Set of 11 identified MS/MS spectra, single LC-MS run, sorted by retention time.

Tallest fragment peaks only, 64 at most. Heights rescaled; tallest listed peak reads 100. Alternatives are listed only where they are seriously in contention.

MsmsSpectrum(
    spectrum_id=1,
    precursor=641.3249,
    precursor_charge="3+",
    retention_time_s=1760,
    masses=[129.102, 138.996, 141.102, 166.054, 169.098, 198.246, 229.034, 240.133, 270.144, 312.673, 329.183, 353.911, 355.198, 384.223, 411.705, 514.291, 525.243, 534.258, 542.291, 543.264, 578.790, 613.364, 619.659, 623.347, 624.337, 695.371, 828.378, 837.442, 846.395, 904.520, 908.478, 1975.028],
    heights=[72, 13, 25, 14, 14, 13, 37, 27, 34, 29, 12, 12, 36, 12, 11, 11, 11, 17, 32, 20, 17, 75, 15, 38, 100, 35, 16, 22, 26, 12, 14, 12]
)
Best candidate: KQSSGPSSSPAAAAAPEKPGP - probable, 90%
Molecular formula: C81H132N24O30 | Mass error: -0.6 ppm | From protein: CAP-Gly domain-containing linker protein 2 (CLIP2, Q9UDT6) | Residues: 46-66 | Species: Homo sapiens | Observed mass: 1920.953 Da
Ions assigned: {"141.102": "int PA-CO", "169.098": "int PA", "240.133": "b2-NH3", "270.144": "y3", "312.673": "y6++", "355.198": "int PEK", "534.258": "b12-H2O++", "543.264": "b12++", "578.790": "b13++", "624.337": "y6", "695.371": "y7", "828.378": "b9-H2O", "837.442": "y9", "846.395": "b9", "908.478": "y10"}

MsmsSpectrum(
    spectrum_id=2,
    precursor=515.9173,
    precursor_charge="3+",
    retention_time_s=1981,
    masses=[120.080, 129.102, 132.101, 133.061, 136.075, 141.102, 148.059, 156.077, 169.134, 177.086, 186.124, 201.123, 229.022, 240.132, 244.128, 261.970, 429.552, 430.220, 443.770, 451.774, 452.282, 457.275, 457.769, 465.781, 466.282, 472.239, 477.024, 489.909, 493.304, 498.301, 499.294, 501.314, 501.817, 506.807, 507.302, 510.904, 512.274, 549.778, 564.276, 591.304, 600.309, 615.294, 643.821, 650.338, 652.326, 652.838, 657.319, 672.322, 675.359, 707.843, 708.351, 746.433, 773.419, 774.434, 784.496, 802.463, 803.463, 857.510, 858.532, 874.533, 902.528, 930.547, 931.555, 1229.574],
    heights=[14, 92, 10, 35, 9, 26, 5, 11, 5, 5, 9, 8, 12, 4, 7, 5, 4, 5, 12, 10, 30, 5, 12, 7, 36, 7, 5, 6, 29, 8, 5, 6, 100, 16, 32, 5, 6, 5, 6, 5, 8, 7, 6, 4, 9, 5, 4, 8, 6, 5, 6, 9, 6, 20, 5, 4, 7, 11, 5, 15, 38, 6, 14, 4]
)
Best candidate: KDLDNAEEKADALN - probable, 90%
Molecular formula: C63H104N18O27 | Mass error: -1.1 ppm | From protein: Rab GTPase-activating protein 1 (RABGAP1, Q9Y3P9) | Residues: 872-885 | Species: Homo sapiens | Observed mass: 1544.730 Da
Ions assigned: {"133.061": "y1", "244.128": "b2", "472.239": "b4", "657.319": "b6", "1229.574": "b11"}

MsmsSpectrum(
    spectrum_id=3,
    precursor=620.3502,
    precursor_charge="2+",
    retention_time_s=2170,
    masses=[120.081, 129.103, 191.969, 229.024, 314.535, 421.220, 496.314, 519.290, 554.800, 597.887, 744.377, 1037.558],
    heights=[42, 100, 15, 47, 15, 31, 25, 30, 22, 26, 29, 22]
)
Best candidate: KKEETQPPVAL - probable, 90%
Molecular formula: C55H94N14O18 | Mass error: -1.0 ppm | From protein: SERPINE1 mRNA-binding protein 1 (SERBP1, Q8NC51) | Residues: 91-101 | Species: Homo sapiens | Observed mass: 1238.686 Da
Ions assigned: {"421.220": "b7++", "496.314": "y5", "519.290": "b9++", "554.800": "b10++", "744.377": "b6", "1037.558": "b9"}

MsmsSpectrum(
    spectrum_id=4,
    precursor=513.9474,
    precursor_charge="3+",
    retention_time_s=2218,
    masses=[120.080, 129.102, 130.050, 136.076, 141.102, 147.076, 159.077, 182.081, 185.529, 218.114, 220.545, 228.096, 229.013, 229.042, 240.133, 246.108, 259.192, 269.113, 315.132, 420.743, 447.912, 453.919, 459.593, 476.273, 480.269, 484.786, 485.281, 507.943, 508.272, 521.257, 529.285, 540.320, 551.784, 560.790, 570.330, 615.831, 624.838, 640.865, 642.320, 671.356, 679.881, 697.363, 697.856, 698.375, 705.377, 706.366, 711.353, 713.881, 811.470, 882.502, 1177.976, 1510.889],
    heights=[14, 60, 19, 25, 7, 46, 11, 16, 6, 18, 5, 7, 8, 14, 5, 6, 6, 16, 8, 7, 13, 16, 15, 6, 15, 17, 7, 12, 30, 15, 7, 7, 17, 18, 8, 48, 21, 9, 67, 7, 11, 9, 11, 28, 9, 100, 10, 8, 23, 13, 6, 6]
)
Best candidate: KKLEGRRLDFDY - probable, 90%
Molecular formula: C69H110N20O20 | Mass error: -0.1 ppm | Observed mass: 1538.820 Da
Ions assigned: {"120.080": "imm F", "129.102": "b2++", "136.076": "imm Y", "182.081": "y1", "507.943": "parent-H2O+++", "508.272": "parent-NH3+++", "521.257": "y8++", "540.320": "b9-NH3++", "642.320": "y10++", "671.356": "b11-NH3++", "679.881": "b11++", "697.363": "y11-H2O++", "697.856": "y11-NH3++", "706.366": "y11++"}

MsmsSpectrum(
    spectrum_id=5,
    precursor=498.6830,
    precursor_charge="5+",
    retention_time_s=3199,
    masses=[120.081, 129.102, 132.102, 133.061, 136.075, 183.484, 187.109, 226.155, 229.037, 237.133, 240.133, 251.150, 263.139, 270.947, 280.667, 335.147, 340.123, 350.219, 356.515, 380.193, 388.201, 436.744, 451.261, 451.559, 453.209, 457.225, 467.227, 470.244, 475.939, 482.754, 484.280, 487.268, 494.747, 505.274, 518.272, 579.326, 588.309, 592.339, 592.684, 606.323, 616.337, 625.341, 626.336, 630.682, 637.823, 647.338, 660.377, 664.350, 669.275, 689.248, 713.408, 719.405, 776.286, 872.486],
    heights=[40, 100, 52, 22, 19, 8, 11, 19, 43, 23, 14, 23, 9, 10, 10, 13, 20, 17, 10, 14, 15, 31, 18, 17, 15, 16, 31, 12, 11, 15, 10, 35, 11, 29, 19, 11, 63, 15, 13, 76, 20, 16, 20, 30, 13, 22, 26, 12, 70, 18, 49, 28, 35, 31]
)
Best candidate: KQMVIDVLHPGKATVPKTEIRE - probable, 90%
Molecular formula: C110H189N31O32S | Mass error: -2.0 ppm | From protein: Small ribosomal subunit protein eS24 (RPS24, P62847) | Residues: 21-42 | Species: Homo sapiens | Observed mass: 2488.379 Da
Ions assigned: {"120.081": "b2-H2O++", "240.133": "b2-NH3", "350.219": "int VLH", "388.201": "b3", "436.744": "y7++", "470.244": "b4-NH3", "475.939": "y13+++", "487.268": "b4", "592.339": "y16+++", "630.682": "y17+++", "647.338": "y5", "713.408": "y13++", "872.486": "y7"}

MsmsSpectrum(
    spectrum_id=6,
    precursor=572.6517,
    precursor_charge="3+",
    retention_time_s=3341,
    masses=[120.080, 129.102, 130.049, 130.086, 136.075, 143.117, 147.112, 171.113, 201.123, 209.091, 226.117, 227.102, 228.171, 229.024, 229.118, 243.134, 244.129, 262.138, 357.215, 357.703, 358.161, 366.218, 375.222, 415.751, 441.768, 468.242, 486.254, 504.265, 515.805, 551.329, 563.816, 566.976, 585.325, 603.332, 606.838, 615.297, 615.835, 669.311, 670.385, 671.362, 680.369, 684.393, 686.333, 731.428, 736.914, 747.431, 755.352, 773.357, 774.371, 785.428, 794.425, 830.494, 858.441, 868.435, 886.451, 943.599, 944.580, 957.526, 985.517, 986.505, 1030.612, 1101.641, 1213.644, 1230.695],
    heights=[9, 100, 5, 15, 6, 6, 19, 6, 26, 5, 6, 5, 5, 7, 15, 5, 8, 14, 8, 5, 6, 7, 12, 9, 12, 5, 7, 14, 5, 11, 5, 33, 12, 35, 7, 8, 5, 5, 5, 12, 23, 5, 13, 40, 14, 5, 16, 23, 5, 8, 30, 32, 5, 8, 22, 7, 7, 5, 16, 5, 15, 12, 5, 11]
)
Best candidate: KDIEEASLVKVELDK - secure, 99%
Molecular formula: C75H130N18O27 | Mass error: -1.2 ppm | From protein: Neurofilament medium polypeptide (NEFM, P07197) | Residues: 208-222 | Species: Homo sapiens | Observed mass: 1714.933 Da
Ions assigned: {"129.102": "y1-H2O", "130.086": "y1-NH3", "147.112": "y1", "201.123": "int SL", "226.117": "b2-H2O", "227.102": "b2-NH3", "228.171": "int VK", "229.118": "int DI", "243.134": "int IE", "244.129": "b2", "262.138": "y2", "357.215": "b3", "357.703": "y6-NH3++", "358.161": "int DIE", "366.218": "y6++", "375.222": "y3", "415.751": "y7++", "468.242": "b4-H2O", "486.254": "b4", "504.265": "y4", "515.805": "y9++", "551.329": "y10++", "566.976": "parent-NH3+++", "585.325": "y5-H2O", "603.332": "y5", "606.838": "b11++", "615.297": "b5", "669.311": "b6-NH3", "671.362": "b12++", "680.369": "y12++", "686.333": "b6", "731.428": "y6", "736.914": "y13++", "755.352": "b7-H2O", "773.357": "b7", "785.428": "b14++", "794.425": "y14++", "830.494": "y7", "868.435": "b8-H2O", "886.451": "b8", "957.526": "a9", "985.517": "b9", "1030.612": "y9", "1101.641": "y10", "1230.695": "y11"}

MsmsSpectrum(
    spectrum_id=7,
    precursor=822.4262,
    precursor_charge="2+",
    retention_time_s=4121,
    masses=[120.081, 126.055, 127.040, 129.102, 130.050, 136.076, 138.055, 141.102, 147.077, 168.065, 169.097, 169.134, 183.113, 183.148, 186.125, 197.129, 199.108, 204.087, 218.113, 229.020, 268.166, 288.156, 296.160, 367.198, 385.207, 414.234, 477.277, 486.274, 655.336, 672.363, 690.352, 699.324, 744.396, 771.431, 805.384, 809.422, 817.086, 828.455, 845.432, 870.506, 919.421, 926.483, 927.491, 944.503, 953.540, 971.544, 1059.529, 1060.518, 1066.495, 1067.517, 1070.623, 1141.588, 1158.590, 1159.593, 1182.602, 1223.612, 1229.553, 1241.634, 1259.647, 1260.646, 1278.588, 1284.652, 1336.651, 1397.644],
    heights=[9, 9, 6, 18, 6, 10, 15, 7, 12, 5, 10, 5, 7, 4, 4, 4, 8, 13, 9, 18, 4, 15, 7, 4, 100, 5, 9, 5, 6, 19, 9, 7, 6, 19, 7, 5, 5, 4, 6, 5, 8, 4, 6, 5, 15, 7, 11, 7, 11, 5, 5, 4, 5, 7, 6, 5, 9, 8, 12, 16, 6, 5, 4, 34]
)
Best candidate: KADAASSLTVDVTPPTA - probable, 90%
Molecular formula: C70H118N18O27 | Mass error: -2.1 ppm | From protein: Golgi reassembly-stacking protein 2 (GORASP2, Q9H8Y8) | Residues: 403-419 | Species: Homo sapiens | Observed mass: 1642.838 Da
Ions assigned: {"183.113": "b2-NH3", "288.156": "y3", "296.160": "int TPP", "367.198": "y4-H2O", "385.207": "y4", "744.396": "b8", "845.432": "b9", "926.483": "b10-H2O", "927.491": "b10-NH3", "944.503": "b10", "1059.529": "b11", "1141.588": "b12-NH3", "1158.590": "b12", "1159.593": "b12 13C", "1241.634": "b13-H2O", "1259.647": "b13", "1260.646": "b13 13C"}

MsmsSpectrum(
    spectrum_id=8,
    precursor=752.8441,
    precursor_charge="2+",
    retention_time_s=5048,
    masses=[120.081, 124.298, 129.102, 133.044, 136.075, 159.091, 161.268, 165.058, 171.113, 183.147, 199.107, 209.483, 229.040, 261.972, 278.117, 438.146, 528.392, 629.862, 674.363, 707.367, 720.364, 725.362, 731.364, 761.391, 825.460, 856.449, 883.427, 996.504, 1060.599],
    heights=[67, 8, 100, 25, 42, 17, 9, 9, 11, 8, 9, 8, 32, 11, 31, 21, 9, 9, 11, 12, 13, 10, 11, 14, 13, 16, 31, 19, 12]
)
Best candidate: KITFDDYIAC[+57.0215]C[+57.0215]V - probable, 90%
Molecular formula: C66H101N15O21S2 | Mass error: -0.1 ppm | From protein: Sorcin (SRI, P30626) | Residues: 153-164 | Species: Homo sapiens | Observed mass: 1503.674 Da
Ions assigned: {"120.081": "imm F", "133.044": "imm C(cam)", "136.075": "imm Y", "278.117": "y2", "438.146": "y3", "720.364": "b6", "883.427": "b7", "996.504": "b8"}

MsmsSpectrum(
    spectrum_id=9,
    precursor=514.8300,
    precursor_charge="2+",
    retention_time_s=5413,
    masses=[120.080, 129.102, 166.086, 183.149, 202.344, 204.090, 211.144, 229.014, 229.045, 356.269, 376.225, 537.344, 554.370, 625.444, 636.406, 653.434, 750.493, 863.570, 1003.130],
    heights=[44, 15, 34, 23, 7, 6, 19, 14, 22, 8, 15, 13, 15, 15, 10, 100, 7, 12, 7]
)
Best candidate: KVVINVPIF - secure, 99%
Molecular formula: C51H85N11O11 | Mass error: +2.4 ppm | From protein: Glutamate--cysteine ligase catalytic subunit (GCLC, P48506) | Residues: 200-208 | Species: Homo sapiens | Observed mass: 1027.645 Da
Ions assigned: {"120.080": "imm F", "166.086": "y1", "211.144": "b2-NH3", "376.225": "y3", "537.344": "b5-NH3", "554.370": "b5", "625.444": "a6", "636.406": "b6-NH3", "653.434": "b6", "750.493": "b7", "863.570": "b8"}

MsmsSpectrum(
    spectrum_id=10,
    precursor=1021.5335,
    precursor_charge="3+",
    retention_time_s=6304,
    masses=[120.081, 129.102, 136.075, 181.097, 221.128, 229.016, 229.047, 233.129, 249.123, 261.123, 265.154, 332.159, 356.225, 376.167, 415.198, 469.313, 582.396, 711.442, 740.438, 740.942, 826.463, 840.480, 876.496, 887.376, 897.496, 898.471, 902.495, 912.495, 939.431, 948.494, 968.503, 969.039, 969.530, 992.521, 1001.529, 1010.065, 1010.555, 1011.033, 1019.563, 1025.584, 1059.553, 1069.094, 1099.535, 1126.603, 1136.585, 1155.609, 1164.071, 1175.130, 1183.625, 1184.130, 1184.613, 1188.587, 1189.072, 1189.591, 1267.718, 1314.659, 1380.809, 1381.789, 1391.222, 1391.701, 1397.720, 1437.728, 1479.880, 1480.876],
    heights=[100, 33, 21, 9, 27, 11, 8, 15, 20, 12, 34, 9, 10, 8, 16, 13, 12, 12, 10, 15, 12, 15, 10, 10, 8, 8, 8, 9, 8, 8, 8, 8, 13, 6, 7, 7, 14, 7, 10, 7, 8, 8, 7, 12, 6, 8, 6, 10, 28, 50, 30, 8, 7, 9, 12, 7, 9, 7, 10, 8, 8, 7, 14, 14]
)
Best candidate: KNIILEEGKEILVGDVGQTVDDPYATFV - probable, 90%
Molecular formula: C138H220N32O46 | Mass error: -2.4 ppm | From protein: Cofilin-1 (CFL1, P23528) | Residues: 45-72 | Species: Homo sapiens | Observed mass: 3061.579 Da
Ions assigned: {"120.081": "imm F", "136.075": "imm Y", "221.128": "int TF-CO", "233.129": "int PY-CO", "249.123": "int TF", "261.123": "int PY", "265.154": "y2", "332.159": "int PYA", "356.225": "b3", "469.313": "b4", "582.396": "b5", "711.442": "b6", "740.438": "b13++", "740.942": "b13++ 13C", "826.463": "b15++", "840.480": "b7", "897.496": "b8", "1010.065": "b19-H2O++", "1010.555": "b19-NH3++", "1025.584": "b9", "1175.130": "b22-NH3++", "1183.625": "b22++", "1184.130": "b22++ 13C", "1267.718": "b11", "1380.809": "b12", "1391.222": "b26-NH3++", "1479.880": "b13", "1480.876": "b13 13C"}

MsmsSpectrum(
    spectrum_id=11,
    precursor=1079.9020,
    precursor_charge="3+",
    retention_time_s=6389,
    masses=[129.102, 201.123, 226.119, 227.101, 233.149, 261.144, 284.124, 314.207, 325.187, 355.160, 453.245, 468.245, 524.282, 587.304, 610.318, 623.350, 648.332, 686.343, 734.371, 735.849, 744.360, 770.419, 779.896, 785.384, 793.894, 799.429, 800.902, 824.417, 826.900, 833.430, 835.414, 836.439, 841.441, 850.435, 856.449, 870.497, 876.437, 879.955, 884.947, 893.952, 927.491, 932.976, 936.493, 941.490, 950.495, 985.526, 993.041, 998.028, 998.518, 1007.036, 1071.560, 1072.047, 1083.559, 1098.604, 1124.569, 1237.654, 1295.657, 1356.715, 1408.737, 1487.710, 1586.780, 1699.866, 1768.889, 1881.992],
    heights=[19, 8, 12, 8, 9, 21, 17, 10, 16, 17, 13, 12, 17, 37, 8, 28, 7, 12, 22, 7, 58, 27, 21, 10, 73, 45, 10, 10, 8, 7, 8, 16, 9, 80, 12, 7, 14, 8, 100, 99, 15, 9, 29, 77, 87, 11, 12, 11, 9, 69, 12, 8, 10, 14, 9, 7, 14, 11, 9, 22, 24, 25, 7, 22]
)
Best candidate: KQDSNLIGPEGGVLSSTVVPQVQAVFPEGALT - probable, 90%
Molecular formula: C143H233N37O48 | Mass error: -2.7 ppm | From protein: Ankyrin-2 (ANK2, Q01484) | Residues: 1158-1189 | Species: Homo sapiens | Observed mass: 3236.684 Da
Ions assigned: {"233.149": "y2", "284.124": "int GPE", "325.187": "int VPQ", "355.160": "b3-NH3", "453.245": "int PQVQ", "468.245": "b9-H2O++", "524.282": "int PQVQA", "587.304": "y6", "623.350": "int PQVQAV", "648.332": "b13++", "686.343": "b6", "734.371": "y7", "799.429": "b7", "833.430": "y8", "856.449": "b8", "932.976": "b19-NH3++", "941.490": "b19++", "1295.657": "b13", "1356.715": "y13", "1408.737": "b14", "1881.992": "b19"}
Another precursor seems to contribute: KIETELRDIC[+57.0215]NDVLSLLE [z=2] - y2 261.144, b7 870.497, b8 985.526, b12 1487.710, b13 1586.780, b14 1699.866

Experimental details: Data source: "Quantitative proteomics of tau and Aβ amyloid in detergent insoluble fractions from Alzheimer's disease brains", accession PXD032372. The sample was prepared from Homo sapiens. Conditions of this sample: material: frontal cortex; clinical group: Alzheimer's disease. Proteins were digested with Lys-N. The fragmentation method was HCD, and the measurements were made on Orbitrap Eclipse.